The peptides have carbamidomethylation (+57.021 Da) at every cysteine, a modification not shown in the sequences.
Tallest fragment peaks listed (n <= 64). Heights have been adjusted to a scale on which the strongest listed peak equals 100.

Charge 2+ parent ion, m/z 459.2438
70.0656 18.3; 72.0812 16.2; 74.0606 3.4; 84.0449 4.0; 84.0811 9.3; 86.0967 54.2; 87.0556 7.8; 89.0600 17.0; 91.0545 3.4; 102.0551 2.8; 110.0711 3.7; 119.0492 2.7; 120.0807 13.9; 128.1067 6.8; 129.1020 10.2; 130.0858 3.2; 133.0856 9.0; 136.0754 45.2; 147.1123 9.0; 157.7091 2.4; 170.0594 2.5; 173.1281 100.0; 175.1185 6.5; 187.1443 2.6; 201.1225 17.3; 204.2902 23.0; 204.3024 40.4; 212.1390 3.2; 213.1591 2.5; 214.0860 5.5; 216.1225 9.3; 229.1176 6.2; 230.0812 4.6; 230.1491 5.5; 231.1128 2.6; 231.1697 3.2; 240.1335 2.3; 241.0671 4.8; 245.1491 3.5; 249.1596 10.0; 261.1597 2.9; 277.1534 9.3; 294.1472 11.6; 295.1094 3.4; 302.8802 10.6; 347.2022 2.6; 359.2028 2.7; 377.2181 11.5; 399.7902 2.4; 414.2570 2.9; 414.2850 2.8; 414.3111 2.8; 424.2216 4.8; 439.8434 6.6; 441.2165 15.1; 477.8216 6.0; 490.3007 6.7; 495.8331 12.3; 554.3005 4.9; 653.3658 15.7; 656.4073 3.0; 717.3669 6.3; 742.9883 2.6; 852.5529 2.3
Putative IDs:
* SIYLFM[Oxidation]K	99%
Modified residues: oxidation on M6
Molecular formula: C44H68N8O11S
Mass error: +0.2 ppm
Explained intensity: 57%
Bond coverage: 5 of 6
From protein: MICOS complex subunit Mic27 (Apool, Q78IK4)
Position in protein: 81-87
Observed mass: 916.473 Da
Order taken from the database: S1-I2
Assigned peaks: 84.0811 is Imm-K-NH3 | 86.0967 is Imm-L/I | 120.0807 is Imm-F | 129.1020 is y1-H2O | 130.0858 is y1-NH3 | 136.0754 is Imm-Y | 147.1123 is y1 | 173.1281 is a2 | 201.1225 is b2 | 230.1491 is y2-CH4SO | 249.1596 is internal-IY-CO | 261.1597 is internal-LF | 277.1534 is internal-IY | 294.1472 is y2 | 295.1094 is internal-FM[Oxidation] | 377.2181 is y3-CH4SO | 424.2216 is internal-YLF | 441.2165 is y3 | 490.3007 is y4-CH4SO | 554.3005 is y4 | 653.3658 is y5-CH4SO | 717.3669 is y5

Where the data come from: Sample organism: Mus musculus. Heart lysates in RIPA buffer immunoprecipitated with anti-DBT, anti-MCCA or IgG on protein G beads; tryptic peptides analysed label-free by nanoLC C18 on Q Exactive HF, positive ESI, data-dependent acquisition. Sample conditions: genotype: wild type; treatment: IgG control pull-down. Proteolytic enzyme: trypsin. Note that fragmentation was by HCD.